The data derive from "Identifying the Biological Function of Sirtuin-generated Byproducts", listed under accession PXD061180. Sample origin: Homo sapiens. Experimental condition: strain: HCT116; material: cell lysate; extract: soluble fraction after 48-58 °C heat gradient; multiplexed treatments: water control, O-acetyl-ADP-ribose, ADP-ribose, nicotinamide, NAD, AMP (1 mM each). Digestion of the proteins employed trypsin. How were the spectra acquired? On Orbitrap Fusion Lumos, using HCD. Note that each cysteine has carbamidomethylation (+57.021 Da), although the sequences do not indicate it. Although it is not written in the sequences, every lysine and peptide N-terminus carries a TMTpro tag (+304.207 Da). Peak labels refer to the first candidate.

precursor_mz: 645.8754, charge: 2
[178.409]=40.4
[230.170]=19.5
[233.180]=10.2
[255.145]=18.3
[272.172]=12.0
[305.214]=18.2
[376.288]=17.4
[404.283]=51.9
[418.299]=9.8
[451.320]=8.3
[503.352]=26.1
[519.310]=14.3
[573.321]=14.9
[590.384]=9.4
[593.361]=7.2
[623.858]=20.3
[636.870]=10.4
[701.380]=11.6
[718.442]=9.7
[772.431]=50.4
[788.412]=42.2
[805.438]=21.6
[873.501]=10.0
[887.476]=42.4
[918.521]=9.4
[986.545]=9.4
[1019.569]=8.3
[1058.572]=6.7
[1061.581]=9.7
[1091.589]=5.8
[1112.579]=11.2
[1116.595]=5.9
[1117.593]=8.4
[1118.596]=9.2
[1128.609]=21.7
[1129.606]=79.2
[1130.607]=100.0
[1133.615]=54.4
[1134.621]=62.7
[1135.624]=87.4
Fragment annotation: 255.145: y2-NH3, 272.172: y2, 305.214: tag ion, 376.288: a1, 404.283: b1, 519.310: b2, 636.870: prec-H2O++, 772.431: y7, 788.412: b5-NH3, 805.438: b5, 918.521: b6, 1019.569: b7
Best hit: VDATNLTPR (0.90)
PTMs: only the fixed ones; Chemical formula: C49[13C]7H96N14[15N]2O18; Theoretical neutral mass: 1289.7264 Da; Share of listed intensity explained: 28%; Bonds covered: 5 of 8; Protein's organism: Homo sapiens; Measured neutral mass: 1289.736 Da; Order taken from the database: A3-N5, P8-R9